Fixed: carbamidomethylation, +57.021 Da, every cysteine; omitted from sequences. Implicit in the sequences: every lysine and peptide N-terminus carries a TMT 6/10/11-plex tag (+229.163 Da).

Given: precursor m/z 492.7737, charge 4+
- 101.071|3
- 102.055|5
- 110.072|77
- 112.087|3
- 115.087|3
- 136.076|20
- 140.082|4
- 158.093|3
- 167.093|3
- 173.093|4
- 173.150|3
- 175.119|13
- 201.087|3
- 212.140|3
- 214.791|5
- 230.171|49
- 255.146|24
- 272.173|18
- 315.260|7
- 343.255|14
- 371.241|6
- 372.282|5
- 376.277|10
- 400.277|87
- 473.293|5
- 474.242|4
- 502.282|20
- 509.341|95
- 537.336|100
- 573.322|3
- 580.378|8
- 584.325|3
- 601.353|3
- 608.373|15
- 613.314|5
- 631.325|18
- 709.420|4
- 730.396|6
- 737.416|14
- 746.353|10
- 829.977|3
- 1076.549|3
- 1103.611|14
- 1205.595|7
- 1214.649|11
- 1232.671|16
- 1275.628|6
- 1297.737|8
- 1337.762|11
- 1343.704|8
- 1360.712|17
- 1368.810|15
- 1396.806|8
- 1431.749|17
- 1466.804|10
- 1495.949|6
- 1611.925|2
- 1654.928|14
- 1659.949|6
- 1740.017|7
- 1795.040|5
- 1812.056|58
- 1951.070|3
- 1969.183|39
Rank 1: LGHAEQKDEMVPR (99%)
PTMs: only the fixed ones | Precursor error: -0.4 ppm | Explained intensity: 72% | Backbone bonds with an ion: 12 of 12 | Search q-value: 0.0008 | From protein: Protein RCC2 (RCC2, Q9P258) | Position in protein: 362-374 | Observed mass: 1967.066 Da | Residues whose order the peaks leave open: none
Ion assignments: 101.071 [immonium Q] | 102.055 [immonium E] | 110.072 [immonium H] | 112.087 [immonium R-NH3] | 158.093 [y1-NH3] | 173.093 [int(AE-CO)] | 175.119 [y1] | 201.087 [int(AE)] | 230.171 [tag ion] | 255.146 [y2-NH3] | 272.173 [y2] | 315.260 [a1] | 343.255 [b1] | 371.241 [y3] | 372.282 [a2] | 400.277 [b2] | 473.293 [int(KD)] | 502.282 [y4] | 509.341 [a3] | 537.336 [b3] | 580.378 [a4] | 601.353 [int(QKD)] | 608.373 [b4] | 613.314 [y5-H2O] | 631.325 [y5] | 709.420 [a5] | 730.396 [int(EQKD)] | 737.416 [b5] | 746.353 [y6] | 1103.611 [y7] | 1214.649 [y8-NH3] | 1337.762 [b8] | 1360.712 [y9] | 1431.749 [y10] | 1466.804 [b9]

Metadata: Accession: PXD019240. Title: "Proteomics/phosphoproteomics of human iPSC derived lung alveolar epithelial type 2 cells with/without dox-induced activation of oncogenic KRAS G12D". Material from Homo sapiens was analysed. Conditions of this sample: strain: iPSC line with NKX2-1 GFP and SFTPC tdTomato reporters; material: iPSC-derived alveolar epithelial type 2 cells; genotype: doxycycline-inducible KRAS G12D in AAVS1; extract: whole proteome; tmt mix: doxycycline vs vehicle. The digestion used trypsin. Mass spectrometer used: Q Exactive HF-X. Charge deconvolution was applied to those fragments whose charge was readable.